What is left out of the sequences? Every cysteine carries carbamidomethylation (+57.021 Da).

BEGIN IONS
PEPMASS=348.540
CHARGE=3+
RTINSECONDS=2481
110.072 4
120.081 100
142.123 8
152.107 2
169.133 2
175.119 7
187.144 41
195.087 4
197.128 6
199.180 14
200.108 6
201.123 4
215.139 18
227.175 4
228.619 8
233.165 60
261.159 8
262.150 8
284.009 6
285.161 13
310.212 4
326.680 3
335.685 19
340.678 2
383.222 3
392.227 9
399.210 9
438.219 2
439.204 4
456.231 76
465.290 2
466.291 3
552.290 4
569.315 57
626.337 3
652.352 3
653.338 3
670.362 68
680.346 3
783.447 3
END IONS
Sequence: FIITIGHSR 90%
PTMs: none
Calculated monoisotopic mass: 1042.5924 Da
Matched intensity: 94%
Cleavages seen: 7 of 8
Measured neutral mass: 1042.598 Da
Residues the ladder does not order: F1-I2
Peak assignments:
mz,ion
120.08,F immonium
456.23,y4+
670.36,y6+
233.17,a2+
569.32,y5+
187.14,internal IT-CO
335.69,y6++
215.14,internal IT
199.18,internal II-CO
285.16,y5++
399.21,y3+
392.23,y7++
228.62,y4++
261.16,b2+
262.15,y2+
175.12,y1+
200.11,y3++
197.13,internal IT-H2O
439.20,y4-NH3+
195.09,internal GH
110.07,H immonium
227.18,internal II
552.29,y5-NH3+
653.34,y6-NH3+
652.35,y6-H2O+
783.45,y7+
383.22,y7-H2O++
326.68,y6-H2O++
438.22,y4-H2O+

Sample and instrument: Sample from Homo sapiens. The method of fragmentation was HCD.